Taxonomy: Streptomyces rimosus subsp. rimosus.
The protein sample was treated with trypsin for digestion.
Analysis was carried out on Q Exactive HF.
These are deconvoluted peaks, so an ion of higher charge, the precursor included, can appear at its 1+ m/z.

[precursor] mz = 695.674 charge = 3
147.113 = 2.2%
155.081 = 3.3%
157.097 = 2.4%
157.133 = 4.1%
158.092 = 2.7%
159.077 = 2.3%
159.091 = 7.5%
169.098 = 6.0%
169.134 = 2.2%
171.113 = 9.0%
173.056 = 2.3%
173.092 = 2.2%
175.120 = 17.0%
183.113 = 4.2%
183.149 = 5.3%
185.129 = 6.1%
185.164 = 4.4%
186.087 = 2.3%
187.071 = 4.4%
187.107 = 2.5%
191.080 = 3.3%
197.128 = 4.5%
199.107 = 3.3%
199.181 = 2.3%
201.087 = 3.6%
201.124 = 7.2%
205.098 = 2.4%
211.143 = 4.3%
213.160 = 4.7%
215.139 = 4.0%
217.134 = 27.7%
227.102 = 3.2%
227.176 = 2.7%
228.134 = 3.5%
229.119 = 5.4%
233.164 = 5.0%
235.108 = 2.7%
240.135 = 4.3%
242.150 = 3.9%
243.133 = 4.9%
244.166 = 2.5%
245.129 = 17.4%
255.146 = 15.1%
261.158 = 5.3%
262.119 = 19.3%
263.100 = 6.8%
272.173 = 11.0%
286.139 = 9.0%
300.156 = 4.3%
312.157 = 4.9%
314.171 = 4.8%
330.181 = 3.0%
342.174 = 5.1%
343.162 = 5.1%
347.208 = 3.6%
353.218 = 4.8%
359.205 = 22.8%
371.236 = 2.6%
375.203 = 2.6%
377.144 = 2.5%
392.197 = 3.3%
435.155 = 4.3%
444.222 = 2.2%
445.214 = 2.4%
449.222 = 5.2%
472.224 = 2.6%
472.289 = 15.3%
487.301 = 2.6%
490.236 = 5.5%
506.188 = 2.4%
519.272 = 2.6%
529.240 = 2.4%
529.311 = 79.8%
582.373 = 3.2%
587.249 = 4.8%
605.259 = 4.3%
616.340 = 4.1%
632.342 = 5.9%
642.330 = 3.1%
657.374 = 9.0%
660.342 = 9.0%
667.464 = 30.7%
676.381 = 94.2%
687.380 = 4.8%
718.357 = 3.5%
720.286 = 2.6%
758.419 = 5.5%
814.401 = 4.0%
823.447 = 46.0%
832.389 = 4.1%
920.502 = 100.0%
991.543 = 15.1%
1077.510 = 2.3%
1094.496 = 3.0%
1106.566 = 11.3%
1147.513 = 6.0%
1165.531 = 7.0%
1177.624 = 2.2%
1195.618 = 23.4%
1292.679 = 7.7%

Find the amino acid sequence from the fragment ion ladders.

The 3+ precursor at m/z 695.674 corresponds to a neutral mass of 2084.000 Da.

y series from the C-terminal end, starting value H2O + H+ (19.018):
y1 175.120: +156.102 = R
y2 272.173: +97.053 = P
y3 359.205: +87.032 = S
y4 472.289: +113.084 = L/I
y5 529.311: +57.022 = G
y6 676.381: +147.070 = F
y7 823.447: +147.066 = F
y8 920.502: +97.055 = P
y9 991.543: +71.041 = A
y10 1106.566: +115.023 = D
Gap between the last y ion and the whole peptide (MH+): 978.44 = a gap that this step does not resolve

b series from the N-terminal end, starting value H+ (1.007):
b(n) 262.119: +261.112 = maybe F + N; order not shown
b(n) 375.203: +113.084 = L/I
b(n) 490.236: +115.033 = D
b(n) 660.342: +170.106 = maybe A + V, or G + L/I; order not shown
b(n) 832.389: +172.047 = maybe D + G; order not shown
b(n) 1165.531: +333.142 = maybe F + W; order not shown

b 832.389 plus y 1106.566 differs from the neutral mass plus two protons by 147.06 = F

What the steps support is [gap 261.112]LD[gap 170.106][gap 172.047]FDAPFFGLSPR; they leave the rest open. Mass does not tell L from I, so L stands for either.

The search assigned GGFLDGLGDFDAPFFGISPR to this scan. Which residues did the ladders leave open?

GGF accounts for the 261.112 gap (calc. 261.111).
GL accounts for the 170.106 gap (calc. 170.106).
GD accounts for the 172.047 gap (calc. 172.048).
Calculated mass 2084.000 Da; observed 2084.000 Da.

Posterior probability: 0.99
Ion assignments: 158.092 is y(1)-NH3, 159.077 is int. DA-CO, 169.098 is int. AP, 171.113 is int. GL, 173.056 is int. DG, 175.120 is y(1), 183.113 is int. IS-H2O, 187.071 is int. DA, 201.124 is int. IS, 205.098 is int. GF, 217.134 is int. PF-CO, 228.134 is y(4)-NH3++, 229.119 is int. LD, 233.164 is int. FL-CO, 245.129 is int. PF, 255.146 is y(2)-NH3, 261.158 is int. FL, 262.119 is b(3), 272.173 is y(2), 286.139 is int. LDG, 330.181 is y(6)-NH3++, 343.162 is int. DGLG, 347.208 is a(4), 359.205 is y(3), 375.203 is b(4), 392.197 is int. PFF, 435.155 is int. GDFD, 449.222 is int. PFFG, 472.224 is b(5)-H2O, 472.289 is y(4), 490.236 is b(5), 529.240 is b(6)-H2O, 529.311 is y(5), 632.342 is a(7), 642.330 is b(7)-H2O, 660.342 is b(7), 676.381 is y(6), 823.447 is y(7), 832.389 is b(9), 920.502 is y(8), 991.543 is y(9), 1106.566 is y(10), 1147.513 is b(12)-H2O, 1165.531 is b(12)